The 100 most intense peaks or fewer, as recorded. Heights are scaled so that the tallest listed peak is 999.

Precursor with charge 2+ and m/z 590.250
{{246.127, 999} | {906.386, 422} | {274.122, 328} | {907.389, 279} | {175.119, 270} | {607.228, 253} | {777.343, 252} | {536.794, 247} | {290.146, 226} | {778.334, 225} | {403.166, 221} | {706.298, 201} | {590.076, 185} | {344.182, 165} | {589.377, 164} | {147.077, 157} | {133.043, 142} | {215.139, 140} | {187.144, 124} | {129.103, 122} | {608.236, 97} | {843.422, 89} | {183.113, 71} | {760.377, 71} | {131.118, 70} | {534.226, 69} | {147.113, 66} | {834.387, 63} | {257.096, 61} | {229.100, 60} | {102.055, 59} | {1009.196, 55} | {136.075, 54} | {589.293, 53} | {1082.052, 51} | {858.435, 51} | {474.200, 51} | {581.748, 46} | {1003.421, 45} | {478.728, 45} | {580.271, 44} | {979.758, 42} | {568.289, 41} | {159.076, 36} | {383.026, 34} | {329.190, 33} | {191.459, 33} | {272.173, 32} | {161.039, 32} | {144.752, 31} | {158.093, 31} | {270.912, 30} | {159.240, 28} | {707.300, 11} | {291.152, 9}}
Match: C[Carbamidomethyl]LEAVSDDDR
Est. probability: 99%
Modified residues: carbamidomethylation on C1 | Explained intensity: 57% | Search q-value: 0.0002 | From protein: Proline dehydrogenase 1, mitochondrial (slgA, Q04499) | Location: 279-288 | Taxon: Drosophila melanogaster | Observed mass: 1178.485 Da | Stretches of unproven order: C1-L2, S6-D8
Marked peaks:
102.055  Imm-E
133.043  a1
158.093  y1-NH3
175.119  y1
246.127  a2
274.122  b2
290.146  y2
291.152  y2 isotope
403.166  b3
474.200  b4
581.748  p-NH3(2+)
607.228  y5
608.236  y5 isotope
706.298  y6
707.300  y6 isotope
777.343  y7
906.386  y8
907.389  y8 isotope

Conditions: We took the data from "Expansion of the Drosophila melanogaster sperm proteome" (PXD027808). Sample from Drosophila melanogaster. Sample conditions: strain: w1118; material: sperm from seminal vesicles; time: 7 days old; medium: cornmeal medium. For digestion, trypsin was used. Recorded on Q Exactive.